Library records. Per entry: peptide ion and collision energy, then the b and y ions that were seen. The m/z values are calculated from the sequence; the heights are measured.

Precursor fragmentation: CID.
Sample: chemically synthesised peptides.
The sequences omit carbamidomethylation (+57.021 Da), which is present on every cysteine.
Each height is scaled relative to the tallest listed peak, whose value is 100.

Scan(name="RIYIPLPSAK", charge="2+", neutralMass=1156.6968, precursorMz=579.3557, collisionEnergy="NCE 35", peaks={218.150: (6, "y2"), 270.192: (1, "b2"), 305.182: (2, "y3"), 322.200: (3, "b5++"), 402.235: (43, "y4"), 427.268: (1, "b7++"), 433.256: (3, "b3"), 515.319: (2, "y5"), 546.340: (27, "b4"), 612.372: (18, "y6"), 643.393: (1, "b5"), 725.456: (2, "y7"), 756.477: (100, "b6"), 853.529: (1, "b7"), 888.519: (2, "y8"), 940.561: (10, "b8"), 1001.603: (5, "y9"), 1011.599: (17, "b9")})

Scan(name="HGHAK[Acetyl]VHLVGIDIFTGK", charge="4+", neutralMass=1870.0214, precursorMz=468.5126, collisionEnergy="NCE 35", peaks={147.113: (2, "y1"), 195.088: (2, "b2"), 204.134: (2, "y2"), 224.791: (1, "b6+++"), 226.629: (4, "y4++"), 270.477: (2, "b7+++"), 283.171: (5, "y5++"), 287.148: (2, "b5++"), 305.182: (11, "y3"), 308.172: (13, "b8+++"), 332.147: (28, "b3"), 336.682: (4, "b6++"), 340.684: (5, "y6++"), 341.195: (27, "b9+++"), 360.202: (19, "b10+++"), 397.226: (6, "y7++"), 397.896: (7, "b11+++"), 403.184: (2, "b4"), 405.212: (35, "b7++"), 425.737: (4, "y8++"), 433.587: (4, "y12+++"), 436.239: (68, "b12+++"), 452.250: (51, "y4"), 461.754: (41, "b8++"), 473.933: (1, "b13+++"), 475.271: (1, "y9++"), 490.289: (1, "y13+++"), 511.288: (14, "b9++"), 513.968: (7, "y14+++"), 522.956: (2, "b14+++"), 531.813: (5, "y10++"), 539.799: (34, "b10++"), 556.639: (4, "b15+++"), 559.654: (1, "y15+++"), 565.334: (16, "y5"), 573.289: (5, "b5"), 575.646: (2, "b16+++"), 578.661: (3, "y16+++"), 596.341: (22, "b11++"), 600.343: (2, "y11++"), 649.877: (3, "y12++"), 653.854: (100, "b12++"), 672.358: (4, "b6"), 680.361: (27, "y6"), 710.396: (13, "b13++"), 734.930: (2, "y13++"), 770.448: (1, "y14++"), 783.931: (2, "b14++"), 793.445: (2, "y7"), 850.467: (24, "y8"), 949.535: (2, "y9")})